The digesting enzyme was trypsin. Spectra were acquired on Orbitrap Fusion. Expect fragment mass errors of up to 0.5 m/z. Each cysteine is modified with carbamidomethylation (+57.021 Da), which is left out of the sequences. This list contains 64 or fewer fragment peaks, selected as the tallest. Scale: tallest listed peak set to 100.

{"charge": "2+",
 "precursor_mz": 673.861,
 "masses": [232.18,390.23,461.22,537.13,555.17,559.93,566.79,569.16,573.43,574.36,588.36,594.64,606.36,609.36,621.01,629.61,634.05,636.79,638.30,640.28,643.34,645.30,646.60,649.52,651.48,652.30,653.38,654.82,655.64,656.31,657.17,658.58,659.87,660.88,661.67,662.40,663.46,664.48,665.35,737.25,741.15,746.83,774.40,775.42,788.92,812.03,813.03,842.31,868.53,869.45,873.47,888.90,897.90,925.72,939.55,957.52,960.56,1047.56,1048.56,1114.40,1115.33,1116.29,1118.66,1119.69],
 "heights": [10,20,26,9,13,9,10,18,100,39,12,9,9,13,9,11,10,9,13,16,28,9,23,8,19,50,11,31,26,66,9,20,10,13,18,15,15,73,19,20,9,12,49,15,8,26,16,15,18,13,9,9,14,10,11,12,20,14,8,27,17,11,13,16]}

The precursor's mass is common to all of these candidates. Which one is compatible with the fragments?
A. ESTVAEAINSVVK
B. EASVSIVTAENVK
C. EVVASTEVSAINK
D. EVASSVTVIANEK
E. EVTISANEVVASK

Which one? D, EVASSVTVIANEK. b and y ions matched to peaks: 2 for A, 6 for B, 3 for C, 11 for D and 4 for E.

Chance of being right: 99%
Fragment matches:
y3	390.23
y4	461.22
y11(2+)	559.93
b6	573.43
y5	574.36
y12(2+)	609.36
b7-H2O	656.31
b7-H2O+i	657.17
precursor-H2O(2+)	664.48
y7	774.40
y7+i	775.42
b9-H2O	868.53
y8	873.47
b10-H2O	939.55
b10	957.52
y9	960.56
y10	1047.56
y10+i	1048.56
y11	1118.66